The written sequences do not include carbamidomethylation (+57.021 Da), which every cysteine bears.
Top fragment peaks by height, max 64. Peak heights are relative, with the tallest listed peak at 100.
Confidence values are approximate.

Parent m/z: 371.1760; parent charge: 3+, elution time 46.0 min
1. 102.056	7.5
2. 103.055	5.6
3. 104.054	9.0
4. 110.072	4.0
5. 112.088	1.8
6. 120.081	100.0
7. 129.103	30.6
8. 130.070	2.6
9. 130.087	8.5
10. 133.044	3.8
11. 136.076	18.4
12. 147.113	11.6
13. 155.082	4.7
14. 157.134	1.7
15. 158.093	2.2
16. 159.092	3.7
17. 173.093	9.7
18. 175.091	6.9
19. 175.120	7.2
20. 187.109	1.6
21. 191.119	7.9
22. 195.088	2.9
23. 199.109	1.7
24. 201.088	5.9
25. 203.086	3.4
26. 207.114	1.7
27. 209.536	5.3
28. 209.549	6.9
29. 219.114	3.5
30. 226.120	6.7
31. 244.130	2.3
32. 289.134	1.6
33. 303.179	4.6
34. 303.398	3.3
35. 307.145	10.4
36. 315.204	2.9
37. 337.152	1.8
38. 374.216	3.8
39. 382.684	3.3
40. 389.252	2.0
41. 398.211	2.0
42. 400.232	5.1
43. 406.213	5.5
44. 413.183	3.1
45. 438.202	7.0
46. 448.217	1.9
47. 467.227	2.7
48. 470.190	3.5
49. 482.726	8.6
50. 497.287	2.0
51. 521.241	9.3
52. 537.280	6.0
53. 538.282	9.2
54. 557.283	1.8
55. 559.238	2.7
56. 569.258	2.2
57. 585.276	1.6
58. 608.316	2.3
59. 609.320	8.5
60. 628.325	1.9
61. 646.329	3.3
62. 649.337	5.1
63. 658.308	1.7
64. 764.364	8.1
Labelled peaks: 102.056 is imm E; 120.081 is imm F; 129.103 is y1-H2O; 130.087 is y1-NH3; 133.044 is imm C(cam); 147.113 is y1; 173.093 is internal AE-CO; 191.119 is a2; 201.088 is internal AE; 219.114 is b2; 244.130 is internal DK; 289.134 is y2-H2O; 307.145 is y2; 382.684 is y6²⁺; 406.213 is y3; 438.202 is y7-H2O²⁺; 482.726 is y8²⁺; 521.241 is y4; 649.337 is y5; 764.364 is y6
Best candidate: FAEDKDVCK (99%)
Modifications: only the fixed ones | Molecular formula: C47H74N12O17S | Matched intensity: 58% | Cleavages seen: 8 of 8 | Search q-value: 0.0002 | From protein: Albumin (ALB, P02769) | Protein positions: 332-340 | Taxon: Bos taurus | Observed mass: 1110.506 Da | Peptide ends: one end was not made by the enzyme

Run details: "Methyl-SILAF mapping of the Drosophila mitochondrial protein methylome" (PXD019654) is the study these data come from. Material from Drosophila melanogaster was analysed. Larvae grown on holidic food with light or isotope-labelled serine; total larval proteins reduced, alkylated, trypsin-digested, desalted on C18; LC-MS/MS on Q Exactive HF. Proteins were cut into peptides with trypsin. Fragmentation technique: HCD.